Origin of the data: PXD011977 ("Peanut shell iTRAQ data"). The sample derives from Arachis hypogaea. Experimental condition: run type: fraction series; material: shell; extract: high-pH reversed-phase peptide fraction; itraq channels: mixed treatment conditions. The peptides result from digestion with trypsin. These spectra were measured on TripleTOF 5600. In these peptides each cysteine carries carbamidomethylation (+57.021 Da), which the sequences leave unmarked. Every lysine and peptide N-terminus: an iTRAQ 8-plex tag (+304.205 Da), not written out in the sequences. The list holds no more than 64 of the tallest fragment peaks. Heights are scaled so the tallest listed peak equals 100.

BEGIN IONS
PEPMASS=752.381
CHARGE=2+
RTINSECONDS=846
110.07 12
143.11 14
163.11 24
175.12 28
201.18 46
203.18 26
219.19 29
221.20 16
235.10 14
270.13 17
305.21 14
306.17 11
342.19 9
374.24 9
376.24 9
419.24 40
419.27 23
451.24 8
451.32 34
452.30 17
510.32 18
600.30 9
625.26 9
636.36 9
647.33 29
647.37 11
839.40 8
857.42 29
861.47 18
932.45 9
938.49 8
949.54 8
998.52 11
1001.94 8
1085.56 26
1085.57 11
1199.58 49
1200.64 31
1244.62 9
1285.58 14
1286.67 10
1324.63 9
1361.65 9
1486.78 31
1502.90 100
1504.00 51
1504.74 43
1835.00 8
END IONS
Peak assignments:
110.07 imm H
175.12 y1
305.21 whole tag
419.24 b1
647.37 y5
839.40 b5-H2O
857.42 b5
861.47 y7
998.52 y8
1085.56 b7
Candidate: NSHVDIDLMR (almost certain)
Chemical formula: C56[13C]7H106N19[15N]O20S
Bond coverage: 6 of 9
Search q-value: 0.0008
Precursor neutral mass: 1502.747 Da